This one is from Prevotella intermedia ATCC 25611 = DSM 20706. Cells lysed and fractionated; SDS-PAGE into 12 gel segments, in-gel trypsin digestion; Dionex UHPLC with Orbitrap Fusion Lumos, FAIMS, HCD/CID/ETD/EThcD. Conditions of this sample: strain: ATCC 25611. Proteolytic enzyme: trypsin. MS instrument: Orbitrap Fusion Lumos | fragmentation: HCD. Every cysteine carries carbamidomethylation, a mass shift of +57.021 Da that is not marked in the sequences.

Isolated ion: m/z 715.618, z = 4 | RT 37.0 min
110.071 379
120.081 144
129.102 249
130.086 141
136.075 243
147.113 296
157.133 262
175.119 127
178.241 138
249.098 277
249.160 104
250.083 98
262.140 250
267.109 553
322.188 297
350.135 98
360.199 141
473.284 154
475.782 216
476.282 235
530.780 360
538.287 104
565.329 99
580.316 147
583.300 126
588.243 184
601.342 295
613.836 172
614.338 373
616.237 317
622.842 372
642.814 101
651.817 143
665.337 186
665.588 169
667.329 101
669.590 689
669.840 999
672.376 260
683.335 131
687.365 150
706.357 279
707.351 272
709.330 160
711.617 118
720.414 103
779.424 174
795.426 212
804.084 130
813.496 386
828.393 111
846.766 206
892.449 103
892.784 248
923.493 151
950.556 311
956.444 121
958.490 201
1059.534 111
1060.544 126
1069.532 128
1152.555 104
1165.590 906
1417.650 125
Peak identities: 669.840 = y22^4 isotope | 669.590 = y22^4 | 110.071 = imm. H | 622.842 = b11^2 | 322.188 = b3 | 147.113 = y1 | 157.133 = a2 | 672.376 = b12^2 | 262.140 = y2 | 129.102 = y1-18 | 892.784 = y22^3 isotope | 136.075 = imm. Y | 795.426 = y6 | 846.766 = y21^3 | 958.490 = y7 | 779.424 = b14^2 | 613.836 = b11-18^2 | 709.330 = y11^2 | 651.817 = y10^2 | 130.086 = y1-17 | 1060.544 = y8 isotope | 1417.650 = y11 | 956.444 = y16-18^2 | 1059.534 = y8 | 538.287 = y4 | 892.449 = y22^3 | 720.414 = b6 | 667.329 = y5 | 642.814 = y10-18^2 | 565.329 = b10^2
Putative IDs:
* ALHEIRPIQADVVDENTYKEYLDK - confident, 99%
Chemical formula: C127H199N33O42
Monoisotopic mass: 2858.4450 Da
Matched intensity: 48%
Cleavages seen: 15 of 23
From protein: tRNA (Adenosine(37)-N6)-threonylcarbamoyltransferase complex dimerization subunit type 1 TsaB (tsaB, A0A246EV23)
Taxon: Prevotella intermedia
Precursor neutral mass: 2858.443 Da
Stretches of unproven order: A1-L2, E4-R6, P7-A10, E15-N16, Y21-L22
Apparently also in the isolation window: SDFEHVLQIANR [z=2] - 175.119 = y1 | 350.135 = b3 | 360.199 = y3 | 473.284 = y4 | 601.342 = y5 | 616.237 = b5 | 813.496 = y7 | 828.393 = b7 | 950.556 = y8 | 1069.532 = b9